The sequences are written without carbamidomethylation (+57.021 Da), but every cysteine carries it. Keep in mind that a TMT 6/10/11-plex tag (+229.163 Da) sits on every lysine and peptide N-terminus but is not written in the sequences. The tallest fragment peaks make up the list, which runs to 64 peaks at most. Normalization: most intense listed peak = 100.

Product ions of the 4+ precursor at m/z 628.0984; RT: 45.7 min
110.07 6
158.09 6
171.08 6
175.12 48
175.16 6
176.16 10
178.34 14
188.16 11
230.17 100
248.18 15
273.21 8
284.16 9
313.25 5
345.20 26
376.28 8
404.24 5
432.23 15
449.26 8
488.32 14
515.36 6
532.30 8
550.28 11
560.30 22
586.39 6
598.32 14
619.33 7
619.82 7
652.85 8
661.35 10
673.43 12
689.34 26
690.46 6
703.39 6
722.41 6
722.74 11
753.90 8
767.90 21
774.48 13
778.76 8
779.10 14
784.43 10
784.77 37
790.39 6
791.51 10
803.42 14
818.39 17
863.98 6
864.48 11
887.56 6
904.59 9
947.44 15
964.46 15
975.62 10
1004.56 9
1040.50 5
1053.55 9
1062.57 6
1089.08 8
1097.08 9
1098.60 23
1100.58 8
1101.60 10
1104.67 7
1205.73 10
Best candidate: DSQEEEKTEALTSAKR
Estimated confidence: 99%
Precursor mass error: +0.2 ppm
Intensity explained: 59%
Precursor neutral mass: 2508.364 Da
Order taken from the database: S13-K15
Peaks accounted for: 230.17 = whole tag, 175.12 = y1, 345.20 = b1, 689.34 = b4, 560.30 = b3, 767.90 = b9++, 818.39 = b5, 432.23 = b2, 947.44 = b6, 803.42 = b10++, 779.10 = b15+++, 488.32 = y7++, 774.48 = y5-NH3, 673.43 = y4-NH3, 722.74 = y15+++ isotope, 975.62 = y7, 1205.73 = y9, 661.35 = a4, 791.51 = y5, 904.59 = y6, 652.85 = b7++, 532.30 = a3, 1104.67 = y8, 722.41 = y15+++, 790.39 = a5, 158.09 = y1-NH3, 690.46 = y4, 586.39 = y3-NH3, 515.36 = y2-NH3, 887.56 = y6-NH3, 404.24 = a2

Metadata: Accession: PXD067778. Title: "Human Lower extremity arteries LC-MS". The sample was prepared from Homo sapiens. Sample conditions: material: lower extremity artery. Enzyme used for proteolysis: trypsin. Which instrument and fragmentation? TripleTOF 5600 and HCD.